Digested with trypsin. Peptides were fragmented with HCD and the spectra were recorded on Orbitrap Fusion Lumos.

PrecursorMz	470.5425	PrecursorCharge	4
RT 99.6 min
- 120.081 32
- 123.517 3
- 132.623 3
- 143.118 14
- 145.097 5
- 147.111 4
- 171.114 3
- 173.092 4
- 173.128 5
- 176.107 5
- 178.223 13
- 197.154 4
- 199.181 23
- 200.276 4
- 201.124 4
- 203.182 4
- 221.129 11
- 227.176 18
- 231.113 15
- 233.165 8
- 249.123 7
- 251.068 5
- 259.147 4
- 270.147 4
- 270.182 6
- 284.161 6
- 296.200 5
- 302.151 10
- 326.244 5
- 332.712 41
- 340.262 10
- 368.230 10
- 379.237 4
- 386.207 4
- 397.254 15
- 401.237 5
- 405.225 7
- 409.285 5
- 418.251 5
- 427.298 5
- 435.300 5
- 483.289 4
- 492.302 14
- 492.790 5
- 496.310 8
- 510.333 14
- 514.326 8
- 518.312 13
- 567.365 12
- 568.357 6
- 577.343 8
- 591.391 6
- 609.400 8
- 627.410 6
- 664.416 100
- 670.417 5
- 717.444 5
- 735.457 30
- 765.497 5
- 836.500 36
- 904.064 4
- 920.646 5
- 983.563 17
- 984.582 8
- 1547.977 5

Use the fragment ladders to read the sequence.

The precursor appears at m/z 470.5425 with charge 4+; its neutral mass is 1878.141 Da.

We read the y series from the C-terminus, starting from water plus a proton (19.018):
y1 147.111: +128.093 = K
y3 397.254: +250.143 = tentatively H + L/I, order unknown
y4 510.333: +113.079 = L/I
y5 567.365: +57.032 = G
y6 664.416: +97.051 = P
y7 735.457: +71.041 = A
y8 836.500: +101.043 = T
y9 983.563: +147.063 = F
Interval from the last y ion to the full peptide (MH+): 895.59 = an open gap

From a start of one proton (1.007), the b ions read from the N-terminal end:
b2 227.176: +226.169 = a mass that would fit L/I + L/I
b3 340.262: +113.086 = L/I
b4 427.298: +87.036 = S
b6 627.410: +200.112 = tentatively L/I + S, or T + V, order unknown

The complement of y 983.563 lies 269.18 from b 627.410: tentatively L/I + R, order unknown

These singly charged ions give only part of the sequence: <226.169>LS<200.112><269.18>FTAPGL<250.143>K. Mass does not tell L from I, so L stands for either.

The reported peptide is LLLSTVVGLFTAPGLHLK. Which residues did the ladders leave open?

226.169 = LL (calculated 226.168)
200.112 = TV (calculated 200.116)
269.18 = VGL (calculated 269.174)
250.143 = HL (calculated 250.143)
Total: 1878.134 Da calculated, 1878.141 Da from the precursor.

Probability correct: 0.99
Labelled peaks: 147.111 = y1 | 397.254 = y3 | 510.333 = y4 | 567.365 = y5 | 664.416 = y6 | 332.712 = y6^2 | 735.457 = y7 | 368.230 = y7^2 | 836.500 = y8 | 983.563 = y9 | 577.343 = y11^2 | 418.251 = y12^3 | 227.176 = b2 | 340.262 = b3 | 427.298 = b4 | 627.410 = b6 | 483.289 = y9-H2O^2 | 409.285 = b4-H2O | 609.400 = b6-H2O | 765.497 = b8-H2O | 199.181 = a2 | 143.118 = internal GL-CO | 145.097 = internal TA-CO | 171.114 = internal GL | 173.092 = internal TA | 173.128 = internal LS-CO | 201.124 = internal LS | 221.129 = internal FT-CO | 231.113 = internal FT-H2O | 249.123 = internal FT | 270.147 = internal TAP | 270.182 = internal VGL | 401.237 = internal LSTV | 405.225 = internal PGLH | 518.312 = internal PGLHL | 120.081 = Imm-F